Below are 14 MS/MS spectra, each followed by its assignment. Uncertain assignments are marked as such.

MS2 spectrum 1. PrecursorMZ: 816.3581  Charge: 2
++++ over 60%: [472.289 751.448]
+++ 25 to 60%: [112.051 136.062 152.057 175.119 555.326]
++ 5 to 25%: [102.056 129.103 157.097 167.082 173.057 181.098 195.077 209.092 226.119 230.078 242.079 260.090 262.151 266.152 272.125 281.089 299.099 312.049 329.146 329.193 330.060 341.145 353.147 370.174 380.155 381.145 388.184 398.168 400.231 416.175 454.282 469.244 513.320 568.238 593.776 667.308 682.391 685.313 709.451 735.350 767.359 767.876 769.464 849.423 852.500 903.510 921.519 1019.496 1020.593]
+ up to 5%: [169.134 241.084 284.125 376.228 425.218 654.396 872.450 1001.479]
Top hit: VGDGSVS[+79.9663]TPVT[+79.9663]PISR
P(correct): 0.85
Also possible: VGDGSVST[+79.9663]PVT[+79.9663]PISR (prob. 0.10); VGDGS[+79.9663]VSTPVT[+79.9663]PISR (prob. 0.05)
Same sequence; the site is what is uncertain.
Mods: phosphorylation on S7 and phosphorylation on T11
Chemical formula: C62H108N18O29P2
Peak identities under the best match: 472.289: y4 | 751.448: y7-H3PO4 | 175.119: y1 | 555.326: y5-H3PO4 | 849.423: y7 | 262.151: y2 | 398.168: b5-H2O | 735.350: y6-NH3 | 129.103: a2 | 852.500: y8-H3PO4 | 157.097: b2 | 272.125: b3 | 281.089: int VT[+79.9663] | 1019.496: y9-H3PO4 | 685.313: b8-H3PO4 | 416.175: b5 | 230.078: int GDG | 173.057: int GD | 260.090: int DGS | 388.184: a5 | 329.146: b4 | 454.282: y4-H2O | 242.079: int DGS-H2O | 376.228: y7-H3PO4^2+ | 425.218: y7^2+ | 654.396: y6-H3PO4

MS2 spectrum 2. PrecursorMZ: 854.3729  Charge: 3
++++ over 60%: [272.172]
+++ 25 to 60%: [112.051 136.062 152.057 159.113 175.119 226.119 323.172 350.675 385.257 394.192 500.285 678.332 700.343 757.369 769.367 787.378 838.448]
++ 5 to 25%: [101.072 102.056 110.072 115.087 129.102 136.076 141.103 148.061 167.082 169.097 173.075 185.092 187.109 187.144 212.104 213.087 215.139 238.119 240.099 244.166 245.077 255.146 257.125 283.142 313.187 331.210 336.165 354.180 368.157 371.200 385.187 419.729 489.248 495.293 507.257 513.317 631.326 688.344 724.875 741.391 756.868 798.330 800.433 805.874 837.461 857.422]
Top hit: QQQQQQQT[+79.9663]GDDDDANGPPAKRR
P(correct): 0.60
Peak identities: 175.119: y1 | 769.367: b6 | 101.072: a1 | 385.187: b3 | 257.125: b2 | 240.099: b2-NH3 | 368.157: b3-NH3 | 513.317: y4-NH3

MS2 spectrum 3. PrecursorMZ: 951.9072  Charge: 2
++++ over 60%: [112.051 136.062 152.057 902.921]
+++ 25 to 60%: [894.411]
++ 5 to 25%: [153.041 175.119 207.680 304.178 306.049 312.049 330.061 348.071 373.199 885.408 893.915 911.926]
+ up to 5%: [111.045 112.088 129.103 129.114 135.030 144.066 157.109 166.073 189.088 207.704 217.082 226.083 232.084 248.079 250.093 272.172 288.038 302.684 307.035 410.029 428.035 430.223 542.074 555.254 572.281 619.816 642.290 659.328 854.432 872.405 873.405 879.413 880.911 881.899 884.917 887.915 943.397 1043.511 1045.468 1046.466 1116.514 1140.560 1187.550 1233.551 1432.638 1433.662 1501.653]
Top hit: RFS[+79.9663]GSTAASGNQSPNGER
P(correct): 0.95
Mods: phosphorylation on S3
Chemical formula: C72H116N27O32P
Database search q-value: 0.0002
Peak identities: 902.921: parent-H3PO4^2+ | 373.199: b3-H3PO4 | 175.119: y1 | 304.178: b2 | 572.281: y5 | 112.088: imm R-NH3 | 1432.638: y15 | 555.254: y5-NH3 | 943.397: parent-NH3^2+ | 1501.653: b16-H3PO4 | 1233.551: b13-H3PO4 | 1116.514: y11 | 1187.550: y12 | 129.114: a1 | 430.223: b4-H3PO4 | 642.290: y6-NH3 | 1046.466: y10 isotope | 1045.468: y10 | 157.109: y1-H2O

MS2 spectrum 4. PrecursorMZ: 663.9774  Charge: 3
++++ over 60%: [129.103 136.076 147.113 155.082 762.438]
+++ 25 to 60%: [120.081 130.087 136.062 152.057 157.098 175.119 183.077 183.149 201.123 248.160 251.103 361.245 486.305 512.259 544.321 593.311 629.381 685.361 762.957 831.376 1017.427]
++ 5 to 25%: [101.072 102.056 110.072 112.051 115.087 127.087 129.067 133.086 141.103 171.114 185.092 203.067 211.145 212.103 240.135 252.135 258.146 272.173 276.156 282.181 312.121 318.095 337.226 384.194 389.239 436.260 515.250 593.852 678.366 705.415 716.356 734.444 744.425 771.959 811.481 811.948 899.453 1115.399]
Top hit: GRTS[+79.9663]QSTSDDIGSGSILTK
P(correct): 0.50
Also possible: GRT[+79.9663]SQSTSDDIGSGSILTK (prob. 0.25); GRTSQS[+79.9663]TSDDIGSGSILTK (prob. 0.05)
Same sequence; the site is what is uncertain.
Peak identities under the best match: 762.438: y8 | 129.103: y1-H2O | 147.113: y1 | 1017.427: b10-H3PO4 | 512.259: b5-H3PO4 | 248.160: y2 | 130.087: y1-NH3 | 361.245: y3 | 1115.399: b10 | 258.146: int IGS | 318.095: int SDD | 101.072: imm Q | 744.425: y8-H2O | 705.415: y7 | 240.135: int IGS-H2O

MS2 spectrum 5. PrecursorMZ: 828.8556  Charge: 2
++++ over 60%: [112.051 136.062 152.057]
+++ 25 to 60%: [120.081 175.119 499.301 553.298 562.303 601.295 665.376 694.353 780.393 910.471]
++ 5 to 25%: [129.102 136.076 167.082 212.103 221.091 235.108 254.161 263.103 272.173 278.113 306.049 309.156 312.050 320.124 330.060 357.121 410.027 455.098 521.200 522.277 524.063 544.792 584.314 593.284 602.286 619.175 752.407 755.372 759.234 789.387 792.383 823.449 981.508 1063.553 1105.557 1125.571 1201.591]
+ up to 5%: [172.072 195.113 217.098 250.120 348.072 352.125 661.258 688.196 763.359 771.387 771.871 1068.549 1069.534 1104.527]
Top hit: FDGNGSASASPS[+79.9663]PGGIR
P(correct): 0.95
Mods: phosphorylation on S12
Chemical formula: C65H102N21O28P
Peak identities: 665.376: y7-H3PO4 | 499.301: y5 | 120.081: imm F | 175.119: y1 | 910.471: y10-H3PO4 | 752.407: y8-H3PO4 | 823.449: y9-H3PO4 | 981.508: y11-H3PO4 | 263.103: b2 | 1125.571: y13-H3PO4 | 212.103: int PGG | 320.124: b3 | 235.108: a2 | 1068.549: y12-H3PO4 | 763.359: y7

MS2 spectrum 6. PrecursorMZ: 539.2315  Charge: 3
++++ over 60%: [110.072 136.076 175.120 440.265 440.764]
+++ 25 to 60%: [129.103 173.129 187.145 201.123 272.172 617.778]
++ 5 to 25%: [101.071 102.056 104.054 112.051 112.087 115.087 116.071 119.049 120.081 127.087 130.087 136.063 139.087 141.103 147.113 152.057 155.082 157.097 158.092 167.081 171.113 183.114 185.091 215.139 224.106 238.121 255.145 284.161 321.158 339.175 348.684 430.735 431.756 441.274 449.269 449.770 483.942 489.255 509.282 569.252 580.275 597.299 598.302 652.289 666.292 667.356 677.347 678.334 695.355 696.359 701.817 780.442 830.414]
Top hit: TLS[+79.9663]PGSGMSEEERR
P(correct): 0.90
Mods: phosphorylation on S3
Chemical formula: C60H103N20O28PS
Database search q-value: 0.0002
Peak identities: 175.120: y1 | 187.145: a2 | 617.778: y11^2+ | 112.087: imm R-NH3 | 569.252: y10^2+ | 652.289: y12-H3PO4^2+ | 158.092: y1-NH3 | 215.139: b2 | 284.161: b3-H3PO4 | 102.056: imm E | 104.054: imm M

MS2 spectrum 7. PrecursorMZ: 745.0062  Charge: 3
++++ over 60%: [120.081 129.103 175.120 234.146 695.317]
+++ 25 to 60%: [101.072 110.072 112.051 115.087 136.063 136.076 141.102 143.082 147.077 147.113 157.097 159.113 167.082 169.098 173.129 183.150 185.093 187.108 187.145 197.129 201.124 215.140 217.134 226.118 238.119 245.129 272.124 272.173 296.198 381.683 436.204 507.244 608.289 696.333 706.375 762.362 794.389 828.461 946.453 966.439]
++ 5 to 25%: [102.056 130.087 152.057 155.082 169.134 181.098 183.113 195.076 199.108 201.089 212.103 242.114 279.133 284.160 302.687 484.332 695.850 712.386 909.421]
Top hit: SRPSS[+79.9663]VQS[+79.9663]APFTPGSLTPTR
P(correct): 0.10
Also possible: S[+79.9663]RPSSVQS[+79.9663]APFTPGSLTPTR (prob. 0.10); SRPS[+79.9663]SVQS[+79.9663]APFTPGSLTPTR (prob. 0.10); SRPSSVQS[+79.9663]APFT[+79.9663]PGSLTPTR (prob. 0.10)
Same sequence; the site is what is uncertain.
Peak identities under the best match: 120.081: imm F | 175.120: y1 | 828.461: y8 | 946.453: y18-H3PO4^2+ | 101.072: imm Q

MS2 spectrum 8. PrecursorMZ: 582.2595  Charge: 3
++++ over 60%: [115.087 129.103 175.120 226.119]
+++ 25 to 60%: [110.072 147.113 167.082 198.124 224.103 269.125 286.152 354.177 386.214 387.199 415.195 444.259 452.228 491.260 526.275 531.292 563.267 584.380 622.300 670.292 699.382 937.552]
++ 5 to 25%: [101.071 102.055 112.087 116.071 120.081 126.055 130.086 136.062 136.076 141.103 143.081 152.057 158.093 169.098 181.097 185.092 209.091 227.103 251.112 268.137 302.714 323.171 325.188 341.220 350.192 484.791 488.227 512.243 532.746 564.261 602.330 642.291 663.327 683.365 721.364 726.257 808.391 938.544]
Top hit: RDS[+79.9663]FASSTNPASPTAR
P(correct): 0.60
Also possible: RDSFAS[+79.9663]STNPASPTAR (prob. 0.15); RDSFASS[+79.9663]TNPASPTAR (prob. 0.10)
Same sequence; the site is what is uncertain.
Peak identities under the best match: 175.120: y1 | 699.382: y7 | 531.292: y5 | 444.259: y4 | 602.330: y6 | 112.087: imm R-NH3 | 488.227: b4-H3PO4 | 120.081: imm F | 158.093: y1-NH3 | 350.192: y7^2+

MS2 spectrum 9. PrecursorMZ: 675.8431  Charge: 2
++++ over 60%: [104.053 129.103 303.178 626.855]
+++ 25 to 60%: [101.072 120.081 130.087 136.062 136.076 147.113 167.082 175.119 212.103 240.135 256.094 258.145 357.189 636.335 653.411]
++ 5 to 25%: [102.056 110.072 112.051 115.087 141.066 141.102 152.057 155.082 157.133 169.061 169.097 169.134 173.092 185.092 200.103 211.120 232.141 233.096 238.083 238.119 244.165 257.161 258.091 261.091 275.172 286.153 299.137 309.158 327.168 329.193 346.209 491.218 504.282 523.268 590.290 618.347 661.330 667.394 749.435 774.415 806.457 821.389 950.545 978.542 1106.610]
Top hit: AREPS[+79.9663]ILGTAQK
P(correct): 0.99
Mods: phosphorylation on S5
Chemical formula: C54H96N17O21P
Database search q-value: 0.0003
Peak identities: 129.103: y1-H2O | 626.855: parent-H3PO4^2+ | 147.113: y1 | 258.145: y2-NH3 | 130.087: y1-NH3 | 101.072: imm Q | 357.189: b3 | 978.542: b10-H3PO4 | 749.435: b7-H3PO4 | 257.161: y2-H2O | 211.120: b2-NH3 | 329.193: a3 | 102.056: imm E | 275.172: y2 | 504.282: y5 | 806.457: b8-H3PO4 | 346.209: y3 | 523.268: b5-H3PO4

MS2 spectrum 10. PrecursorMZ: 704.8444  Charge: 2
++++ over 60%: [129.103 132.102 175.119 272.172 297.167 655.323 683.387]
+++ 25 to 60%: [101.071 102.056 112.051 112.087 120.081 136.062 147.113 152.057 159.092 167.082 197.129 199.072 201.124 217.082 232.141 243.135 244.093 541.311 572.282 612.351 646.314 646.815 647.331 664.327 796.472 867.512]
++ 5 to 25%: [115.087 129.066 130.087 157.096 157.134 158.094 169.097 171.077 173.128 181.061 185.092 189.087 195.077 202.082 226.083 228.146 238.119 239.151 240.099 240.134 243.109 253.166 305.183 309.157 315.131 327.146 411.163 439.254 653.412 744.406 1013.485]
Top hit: LSNEALAASLS[+79.9663]PR
P(correct): 0.75
Also possible: LSNEALAAS[+79.9663]LSPR (prob. 0.20)
Same sequence; the site is what is uncertain.
Peak identities under the best match: 272.172: y2 | 175.119: y1 | 683.387: y7-H3PO4 | 102.056: imm E | 796.472: y8-H3PO4 | 612.351: y6-H3PO4 | 867.512: y9-H3PO4 | 201.124: b2 | 112.087: imm R-NH3 | 541.311: y5-H3PO4 | 173.128: a2 | 315.131: int NEA | 158.094: y1-NH3

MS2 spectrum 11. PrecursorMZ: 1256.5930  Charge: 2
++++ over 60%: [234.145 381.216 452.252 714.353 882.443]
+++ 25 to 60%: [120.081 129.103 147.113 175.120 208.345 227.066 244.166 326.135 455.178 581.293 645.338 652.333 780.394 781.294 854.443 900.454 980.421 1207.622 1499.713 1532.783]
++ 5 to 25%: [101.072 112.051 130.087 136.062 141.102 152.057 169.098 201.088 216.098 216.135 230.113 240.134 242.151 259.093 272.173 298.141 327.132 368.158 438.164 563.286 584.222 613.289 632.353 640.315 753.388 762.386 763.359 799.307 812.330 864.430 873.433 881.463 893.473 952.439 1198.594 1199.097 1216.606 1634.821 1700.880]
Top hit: SSSLNRS[+79.9663]PAPGTQQQIQAEAFSK
P(correct): 0.90
Mods: phosphorylation on S7
Chemical formula: C102H167N32O40P
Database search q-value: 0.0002
Peak identities: 714.353: b7-H3PO4 | 452.252: y4 | 882.443: b9-H3PO4 | 234.145: y2 | 381.216: y3 | 129.103: y1-H2O | 652.333: y6 | 1207.622: parent-H3PO4^2+ | 980.421: b9 | 645.338: b6 | 1532.783: y14 | 147.113: y1 | 780.394: y7 | 120.081: imm F | 581.293: y5 | 763.359: y7-NH3 | 812.330: b7 | 130.087: y1-NH3 | 216.135: y2-H2O | 169.098: int PA | 201.088: int AE | 893.473: y8 | 101.072: imm Q | 1700.880: y16 | 563.286: y5-H2O | 1634.821: b16-H3PO4 | 230.113: int TQ | 762.386: y7-H2O | 141.102: int PA-CO | 242.151: int QI

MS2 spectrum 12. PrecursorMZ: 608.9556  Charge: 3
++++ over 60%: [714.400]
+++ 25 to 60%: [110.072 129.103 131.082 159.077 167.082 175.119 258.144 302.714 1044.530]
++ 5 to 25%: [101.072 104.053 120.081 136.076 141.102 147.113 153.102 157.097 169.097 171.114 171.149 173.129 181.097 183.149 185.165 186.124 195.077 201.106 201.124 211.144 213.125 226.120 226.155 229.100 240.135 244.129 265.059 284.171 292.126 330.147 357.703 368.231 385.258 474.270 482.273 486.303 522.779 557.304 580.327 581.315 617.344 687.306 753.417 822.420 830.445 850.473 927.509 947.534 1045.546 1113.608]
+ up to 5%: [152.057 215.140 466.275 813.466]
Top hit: S[+79.9663]NSKSNSINVPMTPIR
P(correct): 0.40
Also possible: SNSKSNS[+79.9663]INVPMTPIR (prob. 0.15); SNS[+79.9663]KSNSINVPMTPIR (prob. 0.15); SNSKS[+79.9663]NSINVPMTPIR (prob. 0.15)
Same sequence; the site is what is uncertain.
Peak identities under the best match: 714.400: y6 | 175.119: y1 | 617.344: y5 | 486.303: y4 | 368.231: y3-NH3 | 927.509: y8 | 357.703: y6^2+ | 385.258: y3 | 687.306: b7-H3PO4 | 330.147: int PMT | 104.053: imm M | 813.466: y7

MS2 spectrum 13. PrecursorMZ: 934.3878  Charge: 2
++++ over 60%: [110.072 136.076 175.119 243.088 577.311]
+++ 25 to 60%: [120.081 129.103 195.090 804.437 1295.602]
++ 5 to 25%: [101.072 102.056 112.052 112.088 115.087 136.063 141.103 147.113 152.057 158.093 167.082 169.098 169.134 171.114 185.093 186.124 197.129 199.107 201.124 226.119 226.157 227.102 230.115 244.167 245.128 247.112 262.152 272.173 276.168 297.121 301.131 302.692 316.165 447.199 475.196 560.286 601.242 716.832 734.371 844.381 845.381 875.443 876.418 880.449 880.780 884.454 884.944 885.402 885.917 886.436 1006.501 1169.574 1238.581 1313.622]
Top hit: SSYHGS[+79.9663]YSDQVPFASR
P(correct): 0.98
Mods: phosphorylation on S6
Chemical formula: C78H111N22O30P
Peak identities: 110.072: imm H | 577.311: y5 | 175.119: y1 | 136.076: imm Y | 1295.602: y12-H3PO4 | 804.437: y7 | 120.081: imm F | 195.090: int HG | 716.832: y13-H3PO4^2+ | 262.152: y2 | 885.402: parent-H3PO4^2+ | 1006.501: y9 | 447.199: a4 | 475.196: b4 | 560.286: y5-NH3 | 1238.581: y11-H3PO4 | 1169.574: y10 | 169.134: int VP-CO | 112.088: imm R-NH3 | 601.242: b6-H3PO4 | 101.072: imm Q | 245.128: y2-NH3 | 158.093: y1-NH3 | 301.131: int YH | 197.129: int VP | 316.165: y3-NH3

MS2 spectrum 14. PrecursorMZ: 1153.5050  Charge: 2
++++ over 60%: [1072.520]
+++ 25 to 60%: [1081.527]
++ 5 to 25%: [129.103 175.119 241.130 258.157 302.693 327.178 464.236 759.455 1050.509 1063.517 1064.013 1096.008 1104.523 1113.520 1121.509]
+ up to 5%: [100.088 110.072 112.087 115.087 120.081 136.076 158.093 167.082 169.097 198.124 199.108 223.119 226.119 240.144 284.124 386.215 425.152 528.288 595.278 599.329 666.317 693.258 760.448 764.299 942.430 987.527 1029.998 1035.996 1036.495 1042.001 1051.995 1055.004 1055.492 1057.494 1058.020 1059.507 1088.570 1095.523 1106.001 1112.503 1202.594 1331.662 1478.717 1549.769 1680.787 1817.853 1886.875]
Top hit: TRS[+79.9663]HMAFENTSTSIAAAQM[+15.9949]R
P(correct): 0.80
Also possible: T[+79.9663]RSHMAFENTSTSIAAAQM[+15.9949]R (prob. 0.10)
Same sequence; the site is what is uncertain.
Peak identities under the best match: 1104.523: parent-H3PO4^2+ | 175.119: y1 | 258.157: b2 | 327.178: b3-H3PO4 | 241.130: b2-NH3 | 1121.509: parent-CH4SO^2+ | 464.236: b4-H3PO4 | 120.081: imm F | 110.072: imm H | 599.329: y6-CH4SO | 425.152: b3 | 112.087: imm R-NH3 | 942.430: b8-H3PO4 | 1088.570: y11-CH4SO | 1549.769: y15-CH4SO | 1886.875: b18-H3PO4 | 158.093: y1-NH3 | 987.527: y10-CH4SO | 528.288: y5-CH4SO | 666.317: b6-H3PO4 | 240.144: b2-H2O | 386.215: y3-CH4SO | 764.299: b6 | 693.258: b5 | 595.278: b5-H3PO4 | 1331.662: y13-CH4SO

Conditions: The origin of the sample is Neurospora crassa. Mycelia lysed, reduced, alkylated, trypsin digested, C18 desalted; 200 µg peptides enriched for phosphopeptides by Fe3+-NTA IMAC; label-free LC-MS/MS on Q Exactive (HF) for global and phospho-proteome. Enzyme used for proteolysis: trypsin.